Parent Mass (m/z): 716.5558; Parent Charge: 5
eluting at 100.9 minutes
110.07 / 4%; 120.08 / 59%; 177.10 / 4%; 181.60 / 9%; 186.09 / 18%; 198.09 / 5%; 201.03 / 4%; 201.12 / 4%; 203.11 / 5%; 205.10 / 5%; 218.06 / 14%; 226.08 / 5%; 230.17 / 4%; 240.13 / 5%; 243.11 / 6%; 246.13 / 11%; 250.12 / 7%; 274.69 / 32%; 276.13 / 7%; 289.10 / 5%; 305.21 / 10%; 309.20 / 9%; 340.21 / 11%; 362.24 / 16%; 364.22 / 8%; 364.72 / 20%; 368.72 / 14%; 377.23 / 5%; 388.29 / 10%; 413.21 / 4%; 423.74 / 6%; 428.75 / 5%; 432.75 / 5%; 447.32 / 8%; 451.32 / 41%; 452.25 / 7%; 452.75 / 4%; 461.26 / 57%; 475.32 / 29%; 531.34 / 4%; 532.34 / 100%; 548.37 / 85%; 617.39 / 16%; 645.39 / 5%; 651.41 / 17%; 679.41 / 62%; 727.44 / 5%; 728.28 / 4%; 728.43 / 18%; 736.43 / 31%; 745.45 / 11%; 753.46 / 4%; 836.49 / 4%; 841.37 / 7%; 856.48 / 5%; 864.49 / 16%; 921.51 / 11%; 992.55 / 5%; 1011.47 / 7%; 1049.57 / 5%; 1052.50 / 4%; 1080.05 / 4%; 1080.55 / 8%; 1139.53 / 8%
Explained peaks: 451.32 y1+ | 548.37 y2+ | 274.69 y2++ | 362.24 b1+ | 475.32 b2+ | 532.34 b3+ | 679.41 b4+ | 736.43 b5+ | 864.49 b6+ | 921.51 b7+ | 992.55 b8+ | 1049.57 b9+ | 617.39 y3-H2O+ | 309.20 y3-H2O++ | 745.45 y4-H2O+ | 1080.05 y17-H3PO4++ | 447.32 a2+ | 651.41 a4+ | 836.49 a6+ | 177.10 int GF-CO | 186.09 int GQ | 205.10 int GF | 218.06 int GC[Carbamidomethyl] | 243.11 int GQG | 276.13 int QF | 289.10 int AGC[Carbamidomethyl] | 110.07 imm. H | 120.08 imm. F | 305.21 tag ion | 1080.55 y17-H3PO4++ isotope
Proposed peptide: [TMTpro]-GIGFGQGAGC[Carbamidomethyl]LS[Phospho]TDTGEHLGLQFQQSPK[TMTpro] (0.90)
Calculated mass: 3577.7522 Da
Bond coverage: 11 of 27
Neutral mass: 3577.743 Da
Residues the ladder does not order: C10-S26

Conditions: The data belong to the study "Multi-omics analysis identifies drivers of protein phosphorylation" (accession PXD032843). Sample source (organism): Mus musculus. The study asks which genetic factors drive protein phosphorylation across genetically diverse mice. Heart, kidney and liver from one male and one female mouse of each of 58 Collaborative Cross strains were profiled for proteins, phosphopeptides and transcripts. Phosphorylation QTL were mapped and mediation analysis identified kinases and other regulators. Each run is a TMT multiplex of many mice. enzyme=trypsin. For these spectra the fragmentation method was HCD.